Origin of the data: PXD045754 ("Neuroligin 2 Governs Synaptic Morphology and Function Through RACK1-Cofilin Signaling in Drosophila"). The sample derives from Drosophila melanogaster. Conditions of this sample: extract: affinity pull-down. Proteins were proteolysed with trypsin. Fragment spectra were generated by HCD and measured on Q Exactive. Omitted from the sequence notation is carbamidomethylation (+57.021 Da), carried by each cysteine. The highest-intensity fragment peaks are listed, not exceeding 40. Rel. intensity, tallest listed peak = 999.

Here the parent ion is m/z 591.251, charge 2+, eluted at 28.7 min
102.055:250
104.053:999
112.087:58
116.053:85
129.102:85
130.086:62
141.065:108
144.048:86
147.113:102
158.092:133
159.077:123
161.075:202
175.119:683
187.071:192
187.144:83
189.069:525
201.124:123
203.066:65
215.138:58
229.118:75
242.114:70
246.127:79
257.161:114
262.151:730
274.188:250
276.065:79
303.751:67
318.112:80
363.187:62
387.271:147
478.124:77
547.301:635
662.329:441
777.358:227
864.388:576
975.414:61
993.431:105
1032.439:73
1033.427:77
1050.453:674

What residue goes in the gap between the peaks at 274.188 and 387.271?
Between the peaks lies a gap of 113.083, matching leucine or isoleucine (L/I), for which the residue mass is 113.084.

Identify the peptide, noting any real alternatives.
* MGESDDCIVR (99%)

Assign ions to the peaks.
y1+ +R 175.119, y2+ +V 274.188, y3+ +I 387.271, y4+ +C 547.301, y5+ +D 662.329, y6+ +D 777.358, y7+ +S 864.388, y8+ +E 993.431, y9+ +G 1050.453, b2+ +MG 189.069, b3+ +E 318.112, y1-NH3+ 158.092, y2-NH3+ 257.161, y8-H2O+ 975.414, y9-H2O+ 1032.439, y9-NH3+ 1033.427, a2+ 161.075, internal GE-CO 159.077, internal GE 187.071, internal SD 203.066, internal DC 276.065, internal SDDC 478.124, immonium E 102.055, immonium M 104.053, immonium R-NH3 112.087

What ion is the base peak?
The ion immonium M gives the peak at m/z 104.053; it corresponds to the immonium ion of methionine.

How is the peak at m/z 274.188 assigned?
Assignment for m/z 274.188: y2+, i.e. the last 2 residues (VR), charge 1+.

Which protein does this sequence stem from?
Small ribosomal subunit protein eS21 (RpS21, O76927), residues 62 to 71 (other genes whose proteins hold it: 1).

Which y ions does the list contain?
y1, y2, y3, y4, y5, y6, y7, y8 and y9.